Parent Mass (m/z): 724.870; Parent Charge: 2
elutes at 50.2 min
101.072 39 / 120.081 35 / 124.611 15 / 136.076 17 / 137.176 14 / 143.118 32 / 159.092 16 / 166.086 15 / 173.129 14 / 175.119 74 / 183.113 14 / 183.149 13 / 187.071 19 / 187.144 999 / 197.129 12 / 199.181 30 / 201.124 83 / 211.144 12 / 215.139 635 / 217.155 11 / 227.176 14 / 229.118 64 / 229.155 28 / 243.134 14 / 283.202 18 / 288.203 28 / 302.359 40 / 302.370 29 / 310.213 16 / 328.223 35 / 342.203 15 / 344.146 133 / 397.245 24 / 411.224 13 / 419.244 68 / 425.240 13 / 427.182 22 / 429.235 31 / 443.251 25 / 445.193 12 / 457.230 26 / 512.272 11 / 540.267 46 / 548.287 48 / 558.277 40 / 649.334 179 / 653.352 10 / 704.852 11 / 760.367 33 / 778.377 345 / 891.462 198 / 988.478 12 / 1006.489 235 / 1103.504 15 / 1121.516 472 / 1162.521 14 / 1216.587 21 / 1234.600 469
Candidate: TLLDDIETEMLR
Match confidence: confident, 99%
Mods: none; Explained intensity: 89%; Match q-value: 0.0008; Taxon: Legionella pneumophila; Measured neutral mass: 1447.725 Da
Fragment matches:
  175.119 y(1)
  288.203 y(2)
  419.244 y(3)
  548.287 y(4)
  649.334 y(5)
  778.377 y(6)
  891.462 y(7)
  1006.489 y(8)
  1121.516 y(9)
  1234.600 y(10)
  215.139 b(2)
  328.223 b(3)
  443.251 b(4)
  558.277 b(5)
  760.367 y(6)-H2O
  988.478 y(8)-H2O
  1103.504 y(9)-H2O
  1216.587 y(10)-H2O
  197.129 b(2)-H2O
  310.213 b(3)-H2O
  425.240 b(4)-H2O
  540.267 b(5)-H2O
  653.352 b(6)-H2O
  187.144 a(2)
  199.181 LL-CO internal
  201.124 LD-CO internal
  227.176 LL internal
  229.118 LD internal
  243.134 IE internal
  342.203 LLD internal
  344.146 LDD internal
  457.230 LLDD internal

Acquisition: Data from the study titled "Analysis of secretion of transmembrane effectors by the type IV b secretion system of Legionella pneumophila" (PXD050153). The biological material was derived from Legionella pneumophila. Sucrose gradient membrane fractionation into 12 fractions, optional 8 M urea extraction, SDS-PAGE, in-gel trypsin/chymotrypsin digestion; Easy-nLC 1200 reversed phase 57 or 87 min gradient, Q Exactive HF data-dependent HCD. Enzymatic digestion was performed using trypsin. For these spectra the fragmentation method was HCD.